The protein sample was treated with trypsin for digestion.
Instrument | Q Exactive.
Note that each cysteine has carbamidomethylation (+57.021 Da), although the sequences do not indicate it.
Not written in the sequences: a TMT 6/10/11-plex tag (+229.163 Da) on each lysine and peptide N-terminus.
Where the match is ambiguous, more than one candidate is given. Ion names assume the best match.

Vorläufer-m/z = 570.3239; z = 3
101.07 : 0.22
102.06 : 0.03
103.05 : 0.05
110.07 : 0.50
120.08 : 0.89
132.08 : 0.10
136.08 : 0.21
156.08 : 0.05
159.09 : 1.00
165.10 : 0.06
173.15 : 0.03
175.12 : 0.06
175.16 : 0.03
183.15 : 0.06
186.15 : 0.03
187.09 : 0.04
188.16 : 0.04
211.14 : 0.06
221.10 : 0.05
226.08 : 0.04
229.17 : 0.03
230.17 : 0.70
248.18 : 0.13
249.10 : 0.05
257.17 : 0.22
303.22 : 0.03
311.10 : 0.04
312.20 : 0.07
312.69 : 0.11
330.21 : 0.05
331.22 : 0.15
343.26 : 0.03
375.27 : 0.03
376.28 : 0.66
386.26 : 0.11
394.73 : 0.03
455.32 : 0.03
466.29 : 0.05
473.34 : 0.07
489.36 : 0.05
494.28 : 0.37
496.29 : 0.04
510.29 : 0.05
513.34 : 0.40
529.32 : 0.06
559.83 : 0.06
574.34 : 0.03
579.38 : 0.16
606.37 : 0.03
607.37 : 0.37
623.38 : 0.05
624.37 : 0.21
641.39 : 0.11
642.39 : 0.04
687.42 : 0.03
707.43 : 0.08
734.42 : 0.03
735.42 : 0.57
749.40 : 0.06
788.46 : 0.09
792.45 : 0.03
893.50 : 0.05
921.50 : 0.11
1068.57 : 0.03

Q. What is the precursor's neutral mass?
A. Neutral mass: 1707.950 Da; formula: (m/z − 1.00728) × 3.

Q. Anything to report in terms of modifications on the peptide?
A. None.

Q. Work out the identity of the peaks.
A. 376.28: y1 +K; 513.34: y2 +H; 257.17: y2++; 641.39: y3 +Q; 788.46: y4 +F; 394.73: y4++; 331.22: b1 +T; 494.28: b2 +Y; 607.37: b3 +L; 735.42: b4 +Q; 921.50: b5 +W; 1068.57: b6 +F; 623.38: y3-H2O; 312.69: y3-NH3++; 303.22: a1; 466.29: a2; 707.43: a4; 893.50: a5; 101.07: immonium Q; 110.07: immonium H; 120.08: immonium F; 136.08: immonium Y; 159.09: immonium W; 230.17: tag ion

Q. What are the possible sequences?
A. TYLQWFQHK (prob. 0.99)

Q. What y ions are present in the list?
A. y1, y2, y3 and y4.

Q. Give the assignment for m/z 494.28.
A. The m/z 494.28 peak is b2, meaning the first 2 residues (TY), charge 1+.